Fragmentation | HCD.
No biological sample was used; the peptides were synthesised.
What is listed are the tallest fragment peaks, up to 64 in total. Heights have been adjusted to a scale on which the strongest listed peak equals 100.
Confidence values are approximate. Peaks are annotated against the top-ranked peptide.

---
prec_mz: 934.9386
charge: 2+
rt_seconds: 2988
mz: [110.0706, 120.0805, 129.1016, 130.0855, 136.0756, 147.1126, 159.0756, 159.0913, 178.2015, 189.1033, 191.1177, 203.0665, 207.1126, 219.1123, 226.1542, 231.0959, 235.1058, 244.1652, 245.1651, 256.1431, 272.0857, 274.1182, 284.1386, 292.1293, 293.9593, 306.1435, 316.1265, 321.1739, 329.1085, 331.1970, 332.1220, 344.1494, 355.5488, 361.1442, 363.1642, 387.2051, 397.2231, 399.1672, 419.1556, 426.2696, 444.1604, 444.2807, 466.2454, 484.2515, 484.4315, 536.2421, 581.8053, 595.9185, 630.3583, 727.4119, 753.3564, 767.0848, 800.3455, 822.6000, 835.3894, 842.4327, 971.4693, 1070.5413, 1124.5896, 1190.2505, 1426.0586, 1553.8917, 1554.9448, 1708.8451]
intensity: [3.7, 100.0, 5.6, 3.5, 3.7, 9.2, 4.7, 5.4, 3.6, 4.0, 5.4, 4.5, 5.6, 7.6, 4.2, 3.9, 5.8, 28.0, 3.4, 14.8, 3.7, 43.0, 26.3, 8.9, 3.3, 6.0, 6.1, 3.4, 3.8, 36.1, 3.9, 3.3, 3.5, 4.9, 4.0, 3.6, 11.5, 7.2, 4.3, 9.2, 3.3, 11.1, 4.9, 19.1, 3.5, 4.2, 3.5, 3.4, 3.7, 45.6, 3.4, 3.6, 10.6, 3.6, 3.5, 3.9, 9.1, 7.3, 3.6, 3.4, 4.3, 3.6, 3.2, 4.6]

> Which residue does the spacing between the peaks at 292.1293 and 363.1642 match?
Observed difference: 71.0349. Matching residue: alanine (A). Residue mass: 71.0371.

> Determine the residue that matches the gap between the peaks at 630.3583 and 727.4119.
The spacing comes out at 97.0536. That corresponds to proline (P), residue mass 97.0528.

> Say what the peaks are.
120.0805 = Imm-F, 727.4119 = y6, 274.1182 = b3-H2O, 331.1970 = y3, 244.1652 = y2, 284.1386 = internal PW, 484.2515 = internal PWLS, 256.1431 = internal PW-CO, 397.2231 = internal PWL, 444.2807 = y4, 147.1126 = y1, 426.2696 = y4-H2O, 292.1293 = b3, 219.1123 = internal FA, 1070.5413 = y9, 399.1672 = internal DPW, 306.1435 = internal SFA, 235.1058 = internal SF, 129.1016 = y1-H2O, 207.1126 = internal SF-CO, 191.1177 = internal FA-CO, 159.0913 = Imm-W, 159.0756 = internal AS, 203.0665 = internal SD, 226.1542 = y2-H2O, 363.1642 = b4, 842.4327 = y7, 630.3583 = y5, 130.0855 = y1-NH3

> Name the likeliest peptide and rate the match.
GSFASDSFVEDPWLSPK (99%)

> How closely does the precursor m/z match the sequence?
Theoretical m/z 934.9387; mass error -0.1 ppm.